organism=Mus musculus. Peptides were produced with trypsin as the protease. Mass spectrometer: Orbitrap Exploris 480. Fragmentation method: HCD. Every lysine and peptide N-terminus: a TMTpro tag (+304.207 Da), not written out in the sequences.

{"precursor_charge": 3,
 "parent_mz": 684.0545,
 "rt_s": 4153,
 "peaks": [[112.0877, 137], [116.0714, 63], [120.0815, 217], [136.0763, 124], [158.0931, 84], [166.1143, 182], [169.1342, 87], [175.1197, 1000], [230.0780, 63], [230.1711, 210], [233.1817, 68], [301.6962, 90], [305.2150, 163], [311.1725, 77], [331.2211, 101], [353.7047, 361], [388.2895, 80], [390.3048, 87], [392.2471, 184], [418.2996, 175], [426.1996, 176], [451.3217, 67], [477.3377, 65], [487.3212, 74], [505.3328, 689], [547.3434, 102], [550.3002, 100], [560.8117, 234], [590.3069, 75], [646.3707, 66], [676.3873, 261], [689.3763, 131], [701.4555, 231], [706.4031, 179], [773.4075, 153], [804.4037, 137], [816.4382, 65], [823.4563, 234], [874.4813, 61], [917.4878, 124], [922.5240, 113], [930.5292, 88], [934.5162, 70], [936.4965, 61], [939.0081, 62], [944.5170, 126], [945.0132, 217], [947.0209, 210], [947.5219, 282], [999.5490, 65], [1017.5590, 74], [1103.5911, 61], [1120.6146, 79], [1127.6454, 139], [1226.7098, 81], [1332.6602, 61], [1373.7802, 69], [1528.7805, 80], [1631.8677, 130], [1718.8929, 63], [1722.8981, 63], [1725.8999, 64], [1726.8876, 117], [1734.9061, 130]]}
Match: SLPVNDSVLDVFERR, 90%
Formula: C84[13C]7H149N23[15N]2O28
Calculated monoisotopic mass: 2049.1179 Da
Intensity explained: 58%
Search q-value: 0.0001
Taxon: Mus musculus
Observed mass: 2049.142 Da
Residues whose order the peaks leave open: P3-V4, N5-D6, L9-D10, V11-E13
Identified fragments: {"R-17 immonium": 112.0877, "F immonium": 120.0815, "y1-17": 158.0931, "y2(2+)": 166.1143, "y1": 175.1197, "int. ND": 230.0780, "intact tag": 305.2150, "int. PVN": 311.1725, "y2": 331.2211, "y5(2+)": 353.7047, "b1": 392.2471, "int. PVND": 426.1996, "a2": 477.3377, "b2-18": 487.3212, "b2": 505.3328, "y9(2+)": 560.8117, "y4-17": 590.3069, "y5-17": 689.3763, "b4": 701.4555, "y5": 706.4031, "y13(2+)": 773.4075, "y6-17": 804.4037, "y7-17": 917.4878, "b6": 930.5292, "y7": 934.5162, "b7-18": 999.5490, "b7": 1017.5590, "y9-17": 1103.5911, "y9": 1120.6146, "y11-17": 1332.6602, "y13-17": 1528.7805}
Looks chimeric with: IEEFVYEKLDR, charge 3, m/z 683.73; its peaks: b2 547.3434, b3 676.3873, b4 823.4563, b5 922.5240, y6 1127.6454, y7 1226.7098, y8 1373.7802, y10 1631.8677